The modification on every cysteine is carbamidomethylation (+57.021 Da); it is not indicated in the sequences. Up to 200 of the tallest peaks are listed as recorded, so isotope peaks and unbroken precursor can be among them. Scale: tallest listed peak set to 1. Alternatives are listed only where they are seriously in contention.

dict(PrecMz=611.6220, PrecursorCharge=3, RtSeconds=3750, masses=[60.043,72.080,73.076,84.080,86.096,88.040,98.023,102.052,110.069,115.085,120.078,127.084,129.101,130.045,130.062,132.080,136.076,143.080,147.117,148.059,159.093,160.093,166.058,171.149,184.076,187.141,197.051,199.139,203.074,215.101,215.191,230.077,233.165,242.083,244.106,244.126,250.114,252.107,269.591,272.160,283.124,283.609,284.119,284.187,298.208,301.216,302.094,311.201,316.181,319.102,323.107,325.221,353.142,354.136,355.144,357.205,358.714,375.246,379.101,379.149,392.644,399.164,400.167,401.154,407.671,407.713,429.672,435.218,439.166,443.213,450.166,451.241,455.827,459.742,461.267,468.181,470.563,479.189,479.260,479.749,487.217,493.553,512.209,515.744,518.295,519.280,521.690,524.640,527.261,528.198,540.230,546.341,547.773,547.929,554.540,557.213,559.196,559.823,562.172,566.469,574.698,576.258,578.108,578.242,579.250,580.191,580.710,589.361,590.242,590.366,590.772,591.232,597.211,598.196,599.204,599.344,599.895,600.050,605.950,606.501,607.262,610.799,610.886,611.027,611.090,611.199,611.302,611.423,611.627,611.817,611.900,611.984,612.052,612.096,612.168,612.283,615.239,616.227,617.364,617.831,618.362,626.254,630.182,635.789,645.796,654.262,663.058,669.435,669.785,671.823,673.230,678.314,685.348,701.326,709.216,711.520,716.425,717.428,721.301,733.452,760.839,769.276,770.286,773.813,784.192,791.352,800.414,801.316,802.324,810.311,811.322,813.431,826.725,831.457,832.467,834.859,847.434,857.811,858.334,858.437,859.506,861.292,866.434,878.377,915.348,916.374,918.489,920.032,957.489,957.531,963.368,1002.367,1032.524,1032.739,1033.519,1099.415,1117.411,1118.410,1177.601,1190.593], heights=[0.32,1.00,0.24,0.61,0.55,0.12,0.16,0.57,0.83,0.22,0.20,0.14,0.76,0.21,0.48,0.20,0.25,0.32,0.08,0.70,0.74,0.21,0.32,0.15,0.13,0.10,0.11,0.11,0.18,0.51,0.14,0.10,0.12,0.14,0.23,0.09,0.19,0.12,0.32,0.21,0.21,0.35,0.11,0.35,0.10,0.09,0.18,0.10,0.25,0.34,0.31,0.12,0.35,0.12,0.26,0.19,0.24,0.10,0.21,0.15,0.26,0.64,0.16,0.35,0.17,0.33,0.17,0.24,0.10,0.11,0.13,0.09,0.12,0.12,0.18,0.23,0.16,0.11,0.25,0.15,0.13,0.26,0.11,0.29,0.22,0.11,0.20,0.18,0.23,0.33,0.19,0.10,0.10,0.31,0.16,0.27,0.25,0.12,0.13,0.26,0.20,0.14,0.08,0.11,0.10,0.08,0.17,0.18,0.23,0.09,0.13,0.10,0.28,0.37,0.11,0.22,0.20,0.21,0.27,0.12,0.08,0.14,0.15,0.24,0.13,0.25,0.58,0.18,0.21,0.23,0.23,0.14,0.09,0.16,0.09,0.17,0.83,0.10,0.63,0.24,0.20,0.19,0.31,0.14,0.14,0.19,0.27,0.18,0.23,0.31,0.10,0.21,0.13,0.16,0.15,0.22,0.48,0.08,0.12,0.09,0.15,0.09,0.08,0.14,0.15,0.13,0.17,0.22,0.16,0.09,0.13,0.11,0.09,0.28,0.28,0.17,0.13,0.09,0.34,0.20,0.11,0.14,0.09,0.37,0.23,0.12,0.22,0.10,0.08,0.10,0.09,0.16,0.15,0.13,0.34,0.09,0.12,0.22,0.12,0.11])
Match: KLFEVVDSGGWSEHNE
Posterior probability: 0.99
Molecular formula: C81H117N21O28 | Monoisotopic mass: 1831.8377 Da | Mass error: +3.5 ppm | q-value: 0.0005 | Source protein: DUF2267 domain-containing protein (HFX_1777, I3R5H2) | Species: Haloferax mediterranei
Peak annotations:
60.04	imm. S
72.08	imm. V
84.08	imm. K-NH3
86.10	imm. L/I
88.04	imm. D
110.07	imm. H
120.08	imm. F
148.06	y(1)+
159.09	imm. W
354.14	internal SEH
358.71	b(6)++
392.64	y(6)-NH3++
399.16	y(3)+
400.17	y(3)+ M+1
401.15	y(6)++
407.71	b(7)-NH3++
429.67	y(7)++
443.21	internal EVVD
451.24	b(8)-NH3++
459.74	b(8)++
468.18	internal SEHN
479.26	b(9)-H2O++
479.75	b(9)-NH3++
518.30	b(4)+
528.20	y(4)+
598.20	y(5)-NH3+
599.20	y(5)-NH3+ M+1
599.34	b(5)-H2O+
605.95	parent-NH3+++
615.24	y(5)+
617.36	b(5)+
618.36	b(5)+ M+1
716.43	b(6)+
717.43	b(6)+ M+1
801.32	y(6)+
802.32	y(6)+ M+1
813.43	b(7)-H2O+
831.46	b(7)+
832.47	b(7)+ M+1
858.33	y(7)+
915.35	y(8)+
918.49	b(8)+
957.49	b(9)-H2O+
1002.37	y(9)+
1032.52	b(10)+
1099.42	y(10)-H2O+
1117.41	y(10)+

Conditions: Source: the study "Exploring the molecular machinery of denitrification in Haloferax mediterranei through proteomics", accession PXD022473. The biological source of the sample is Haloferax mediterranei ATCC 33500. Recorded for this sample: strain: R-4 (ATCC 33500); material: membrane fraction (detergent micelles); genotype: wild type; treatment: anaerobic with 50 mM nitrate (denitrifying); time: 6 days anaerobic incubation; medium: 20% salt water with 0.5% yeast extract; extract: Triton X-100 solubilised membrane proteins; method: reversed-phase peptide LC, positive ESI QTOF, Auto MS/MS. The digesting enzyme was trypsin. Precursors were fragmented using CID.